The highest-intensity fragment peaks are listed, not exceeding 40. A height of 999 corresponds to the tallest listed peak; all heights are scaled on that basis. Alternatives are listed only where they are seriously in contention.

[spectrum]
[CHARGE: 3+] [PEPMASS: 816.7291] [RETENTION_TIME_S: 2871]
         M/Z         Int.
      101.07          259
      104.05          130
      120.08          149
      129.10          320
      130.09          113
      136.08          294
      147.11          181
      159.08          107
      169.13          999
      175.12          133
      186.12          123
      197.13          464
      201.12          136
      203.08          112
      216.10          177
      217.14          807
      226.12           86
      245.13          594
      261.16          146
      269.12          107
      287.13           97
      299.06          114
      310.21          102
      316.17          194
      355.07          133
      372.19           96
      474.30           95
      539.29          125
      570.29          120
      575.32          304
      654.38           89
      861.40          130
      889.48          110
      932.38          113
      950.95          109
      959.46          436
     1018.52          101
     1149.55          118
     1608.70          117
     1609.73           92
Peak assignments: [(147.11, "y1 +K"), (261.16, "y2 +N"), (575.32, "y5 +GKE"), (889.48, "y8 +TNV"), (1018.52, "y9 +E"), (1149.55, "y10 +M"), (861.40, "y15++"), (959.46, "y17++ +PV"), (245.13, "b2 +IM"), (316.17, "b3 +A"), (129.10, "y1-H2O"), (130.09, "y1-NH3"), (372.19, "y3-H2O"), (950.95, "y17-NH3++"), (217.14, "a2"), (159.08, "AS internal"), (169.13, "PV-CO internal"), (186.12, "GK internal"), (197.13, "PV internal"), (203.08, "MA internal"), (216.10, "SQ internal"), (226.12, "QP internal"), (269.12, "ASQ-H2O internal"), (287.13, "ASQ internal"), (310.21, "PVI internal"), (539.29, "PVIND internal"), (101.07, "Q immonium"), (104.05, "M immonium")]
Best hit: IMASQPVINDTEMETNVGKENK [secure, 99%]
Elemental formula: C101H170N28O38S2 | Explained intensity: 81% | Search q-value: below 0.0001 | Measured neutral mass: 2447.165 Da | Residues the ladder does not order: I1-M2, S4-Q5, P6-V7, I8-E12, T15-V17, G18-E20

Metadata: This sample is of Drosophila melanogaster origin. The peptides come from proteins digested with trypsin. The peptide ions were fragmented by HCD; the mass spectrometer was Q Exactive.